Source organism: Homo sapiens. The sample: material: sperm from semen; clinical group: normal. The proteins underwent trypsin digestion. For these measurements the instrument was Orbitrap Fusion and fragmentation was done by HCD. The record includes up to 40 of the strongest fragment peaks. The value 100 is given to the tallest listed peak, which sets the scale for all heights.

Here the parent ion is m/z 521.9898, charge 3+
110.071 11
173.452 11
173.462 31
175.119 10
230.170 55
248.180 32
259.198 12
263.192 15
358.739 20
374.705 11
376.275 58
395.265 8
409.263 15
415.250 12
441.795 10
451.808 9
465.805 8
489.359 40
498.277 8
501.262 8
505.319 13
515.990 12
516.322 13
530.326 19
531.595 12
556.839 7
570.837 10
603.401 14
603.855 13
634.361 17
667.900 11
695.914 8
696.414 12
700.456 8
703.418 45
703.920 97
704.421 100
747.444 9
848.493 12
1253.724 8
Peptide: [TMT6plex]-K[TMT6plex]ETIEEK[TMT6plex] (prob. 98%)
Elemental formula: C61[13C]12H125N12[15N]3O21
Intensity explained: 31%
Bond coverage: 5 of 6
Measured neutral mass: 1562.948 Da
Ion assignments: 376.275 y1, 505.319 y2, 634.361 y3, 747.444 y4, 848.493 y5, 358.739 b2^2+, 409.263 b3^2+, 465.805 b4^2+, 530.326 b5^2+, 515.990 precursor-H2O^3+, 230.170 cleaved tag, 516.322 precursor-H2O^3+ isotope